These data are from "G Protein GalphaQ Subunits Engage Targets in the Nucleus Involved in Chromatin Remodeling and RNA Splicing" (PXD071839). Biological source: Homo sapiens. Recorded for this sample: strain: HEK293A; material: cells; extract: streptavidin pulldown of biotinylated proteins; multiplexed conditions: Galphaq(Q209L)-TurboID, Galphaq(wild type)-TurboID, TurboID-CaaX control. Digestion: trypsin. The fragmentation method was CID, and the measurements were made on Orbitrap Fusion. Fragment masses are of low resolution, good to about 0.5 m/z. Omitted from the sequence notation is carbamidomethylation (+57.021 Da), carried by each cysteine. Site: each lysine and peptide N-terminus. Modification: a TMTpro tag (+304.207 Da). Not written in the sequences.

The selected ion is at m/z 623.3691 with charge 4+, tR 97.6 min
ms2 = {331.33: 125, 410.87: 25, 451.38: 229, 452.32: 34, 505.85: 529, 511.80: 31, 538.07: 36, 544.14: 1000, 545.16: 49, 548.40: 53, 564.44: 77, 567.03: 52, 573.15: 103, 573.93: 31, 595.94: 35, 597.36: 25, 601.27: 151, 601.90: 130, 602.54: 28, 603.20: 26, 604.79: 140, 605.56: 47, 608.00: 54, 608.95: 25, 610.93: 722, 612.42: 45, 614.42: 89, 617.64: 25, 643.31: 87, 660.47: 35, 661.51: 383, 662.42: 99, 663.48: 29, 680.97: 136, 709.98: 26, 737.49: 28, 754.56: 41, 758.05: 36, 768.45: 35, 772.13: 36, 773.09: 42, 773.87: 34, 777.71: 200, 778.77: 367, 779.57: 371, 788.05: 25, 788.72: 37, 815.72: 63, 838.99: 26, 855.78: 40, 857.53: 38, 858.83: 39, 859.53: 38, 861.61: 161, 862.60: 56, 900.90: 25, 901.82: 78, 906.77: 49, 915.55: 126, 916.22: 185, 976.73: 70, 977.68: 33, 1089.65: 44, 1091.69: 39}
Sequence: RETEFKDDSLPIK (prob. 99%)
Modified residues: only the fixed ones
Calculated mass: 2489.4311 Da
Matched intensity: 57%
Measured neutral mass: 2489.447 Da
Annotation: y3++ (331.33); y1 (451.38); y1 M+1 (452.32); b7+++ (505.85); b8+++ (544.14); y2 (564.44); b9+++ (573.15); b10+++ (610.93); b11+++ (643.31); y3 (661.51); y3 M+1 (662.42); b12+++ (680.97); b7++ (758.05); y5 (861.61); y5 M+1 (862.60); b10++ (915.55); y6 (976.73); y6 M+1 (977.68); y7 (1091.69)